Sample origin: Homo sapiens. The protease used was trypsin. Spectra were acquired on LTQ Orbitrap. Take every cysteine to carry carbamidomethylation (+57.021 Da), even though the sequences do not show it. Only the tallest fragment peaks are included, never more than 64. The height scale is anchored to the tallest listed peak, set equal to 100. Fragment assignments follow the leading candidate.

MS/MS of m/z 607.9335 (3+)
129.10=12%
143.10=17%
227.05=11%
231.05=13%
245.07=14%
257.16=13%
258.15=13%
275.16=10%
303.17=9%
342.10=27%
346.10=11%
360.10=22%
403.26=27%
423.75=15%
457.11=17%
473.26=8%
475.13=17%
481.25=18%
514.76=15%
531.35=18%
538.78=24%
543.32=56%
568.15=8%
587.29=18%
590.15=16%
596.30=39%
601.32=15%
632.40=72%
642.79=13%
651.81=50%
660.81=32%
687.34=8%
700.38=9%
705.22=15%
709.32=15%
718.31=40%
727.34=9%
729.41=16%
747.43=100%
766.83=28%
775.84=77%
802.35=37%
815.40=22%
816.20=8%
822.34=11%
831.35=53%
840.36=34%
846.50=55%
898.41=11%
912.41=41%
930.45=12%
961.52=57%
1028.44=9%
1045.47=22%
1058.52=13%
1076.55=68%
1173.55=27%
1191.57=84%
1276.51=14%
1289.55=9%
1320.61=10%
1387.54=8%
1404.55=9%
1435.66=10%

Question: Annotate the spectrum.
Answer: y(4) = 531.35, y(5) = 632.40, y(6) = 747.43, y(7) = 846.50, y(7)++ = 423.75, y(8) = 961.52, y(9) = 1076.55, y(9)++ = 538.78, y(10) = 1191.57, y(11) = 1320.61, y(11)++ = 660.81, y(13)++ = 775.84, y(14)++ = 840.36, y(2)-H2O = 257.16, y(11)-H2O++ = 651.81, y(12)-H2O++ = 709.32, y(13)-H2O++ = 766.83, y(14)-H2O++ = 831.35, internal-EDD = 360.10, internal-DTKK = 473.26

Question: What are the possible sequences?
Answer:
1) AAEDDEDDDVDTKKQK (0.99)

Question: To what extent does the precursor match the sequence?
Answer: Calculated m/z 607.9377 implies an error of -6.9 ppm.

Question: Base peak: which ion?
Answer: m/z 747.43 is labelled y(6), which refers to the last 6 residues (DTKKQK), charge 1+.

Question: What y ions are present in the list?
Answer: y4, y5, y6, y7, y8, y9, y10, y11, y13 and y14.

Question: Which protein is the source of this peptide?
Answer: Prothymosin alpha (PTMA, P06454), residues 91 to 106.